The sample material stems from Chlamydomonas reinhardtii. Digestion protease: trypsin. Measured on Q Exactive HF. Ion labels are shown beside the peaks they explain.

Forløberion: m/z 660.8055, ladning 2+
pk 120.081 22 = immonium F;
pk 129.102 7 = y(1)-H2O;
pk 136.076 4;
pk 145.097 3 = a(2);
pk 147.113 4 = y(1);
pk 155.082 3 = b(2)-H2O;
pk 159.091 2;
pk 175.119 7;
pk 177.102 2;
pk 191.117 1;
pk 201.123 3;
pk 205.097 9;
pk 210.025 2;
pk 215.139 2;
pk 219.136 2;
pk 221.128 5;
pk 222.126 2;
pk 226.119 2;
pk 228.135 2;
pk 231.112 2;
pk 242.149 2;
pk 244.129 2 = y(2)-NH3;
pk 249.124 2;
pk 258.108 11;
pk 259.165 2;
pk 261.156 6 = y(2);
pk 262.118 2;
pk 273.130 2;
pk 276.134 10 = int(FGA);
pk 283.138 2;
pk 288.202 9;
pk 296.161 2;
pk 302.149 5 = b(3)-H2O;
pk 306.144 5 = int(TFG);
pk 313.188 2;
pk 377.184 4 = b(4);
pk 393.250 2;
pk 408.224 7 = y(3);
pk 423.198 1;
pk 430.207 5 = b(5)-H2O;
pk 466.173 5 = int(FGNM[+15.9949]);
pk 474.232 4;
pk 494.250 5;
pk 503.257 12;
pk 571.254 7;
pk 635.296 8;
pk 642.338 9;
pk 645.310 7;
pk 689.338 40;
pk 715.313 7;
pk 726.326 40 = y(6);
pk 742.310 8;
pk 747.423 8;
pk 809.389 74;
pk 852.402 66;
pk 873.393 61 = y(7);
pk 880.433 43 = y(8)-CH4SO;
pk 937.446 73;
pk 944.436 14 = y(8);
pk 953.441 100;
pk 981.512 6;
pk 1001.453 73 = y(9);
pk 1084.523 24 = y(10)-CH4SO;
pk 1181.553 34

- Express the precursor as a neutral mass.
  Computed: 1319.596 Da. Method: (m/z − 1.00728) × 2.

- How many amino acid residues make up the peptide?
  Residue count: 12.

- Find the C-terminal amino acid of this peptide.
  Residue: lysine (K).

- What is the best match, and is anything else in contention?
  #1 ATFGAFGNM[+15.9949]FNK [99%]

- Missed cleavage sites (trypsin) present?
  None present.

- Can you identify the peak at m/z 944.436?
  The peak at m/z 944.436 comes from y(8), that is, the last 8 residues (AFGNMFNK), charge 1+.

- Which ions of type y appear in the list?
  y1, y2, y3, y6, y7, y8 and y9.

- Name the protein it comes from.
  PDZ domain-containing protein (CHLRE_01g031100v5, A0A2K3E6S5), residues 321 to 332.